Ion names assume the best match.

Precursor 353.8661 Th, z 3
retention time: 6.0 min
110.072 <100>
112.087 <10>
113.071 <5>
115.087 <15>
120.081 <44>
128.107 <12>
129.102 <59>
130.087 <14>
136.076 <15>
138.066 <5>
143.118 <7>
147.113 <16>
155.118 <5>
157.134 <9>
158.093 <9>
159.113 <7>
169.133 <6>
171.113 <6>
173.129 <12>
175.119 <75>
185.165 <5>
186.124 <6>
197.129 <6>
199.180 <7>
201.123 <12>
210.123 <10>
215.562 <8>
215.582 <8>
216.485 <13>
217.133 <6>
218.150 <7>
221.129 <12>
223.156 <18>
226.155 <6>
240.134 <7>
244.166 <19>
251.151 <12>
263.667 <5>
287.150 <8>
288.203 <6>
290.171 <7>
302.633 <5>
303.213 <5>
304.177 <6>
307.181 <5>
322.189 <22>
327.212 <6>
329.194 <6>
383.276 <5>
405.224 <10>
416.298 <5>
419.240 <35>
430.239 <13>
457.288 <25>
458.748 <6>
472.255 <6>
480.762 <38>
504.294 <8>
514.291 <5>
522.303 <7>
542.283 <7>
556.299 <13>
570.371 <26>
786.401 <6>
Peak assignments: {"y_1": 175.119, "y_2": 322.189, "y_3": 419.240, "y_3++": 210.123, "y_4": 556.299, "y_6++": 430.239, "y_7++": 480.762, "b_2": 201.123, "b_4": 504.294, "y_1-NH3": 158.093, "y_2-H2O": 304.177, "a_2": 173.129, "int. TFR": 405.224, "int. TFRH": 542.283, "imm. H": 110.072, "imm. R-NH3": 112.087, "imm. F": 120.081}
Matches: {"VTFRHPFR": 0.99}
Mods: none; Molecular formula: C50H74N16O10; Mass error: -0.9 ppm; Share of listed intensity explained: 48%; Bond coverage: 6 of 7; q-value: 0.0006; From protein: Uncharacterized protein (LOC100835896, I1IHC0); Protein's organism: Brachypodium distachyon; Observed mass: 1058.576 Da; Stretches of unproven order: F3-R4

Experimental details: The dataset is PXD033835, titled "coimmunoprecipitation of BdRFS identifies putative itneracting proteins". The sample is from Brachypodium distachyon. Experimental condition: material: leaf; health: healthy; extract: co-immunoprecipitation eluate, in-gel trypsin digest. Proteins were digested with trypsin. Tandem mass spectra were obtained on Q Exactive HF by means of HCD fragmentation.